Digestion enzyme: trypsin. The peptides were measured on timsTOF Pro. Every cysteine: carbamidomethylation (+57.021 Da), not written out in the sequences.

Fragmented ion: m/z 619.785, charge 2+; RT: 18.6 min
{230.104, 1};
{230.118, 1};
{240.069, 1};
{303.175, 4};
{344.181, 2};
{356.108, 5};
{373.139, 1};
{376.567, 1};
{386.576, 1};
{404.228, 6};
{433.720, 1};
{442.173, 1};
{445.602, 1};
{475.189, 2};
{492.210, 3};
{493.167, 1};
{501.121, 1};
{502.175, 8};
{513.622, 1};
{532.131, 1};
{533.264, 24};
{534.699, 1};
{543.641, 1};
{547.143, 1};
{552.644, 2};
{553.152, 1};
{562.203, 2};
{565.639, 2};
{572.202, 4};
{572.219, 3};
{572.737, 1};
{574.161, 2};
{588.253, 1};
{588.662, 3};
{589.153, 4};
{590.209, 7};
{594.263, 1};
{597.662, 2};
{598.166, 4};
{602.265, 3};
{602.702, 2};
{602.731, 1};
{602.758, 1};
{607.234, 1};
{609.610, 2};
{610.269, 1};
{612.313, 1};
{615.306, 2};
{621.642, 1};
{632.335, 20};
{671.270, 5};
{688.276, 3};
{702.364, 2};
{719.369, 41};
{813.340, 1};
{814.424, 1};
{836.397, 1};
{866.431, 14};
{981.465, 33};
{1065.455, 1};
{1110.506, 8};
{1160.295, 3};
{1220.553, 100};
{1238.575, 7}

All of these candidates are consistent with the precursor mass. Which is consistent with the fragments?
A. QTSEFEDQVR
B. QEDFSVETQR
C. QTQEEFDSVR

The answer is B, QEDFSVETQR.

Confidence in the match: 99%
Peak labels:
  303.18 y2 +QR
  404.23 y3 +T
  533.26 y4 +E
  632.34 y5 +V
  719.37 y6 +S
  866.43 y7 +F
  433.72 y7++
  981.47 y8 +D
  1110.51 y9 +E
  373.14 b3 +QED
  607.23 b5 +FS
  615.31 y5-NH3
  356.11 b3-NH3
  590.21 b5-NH3
  230.12 a2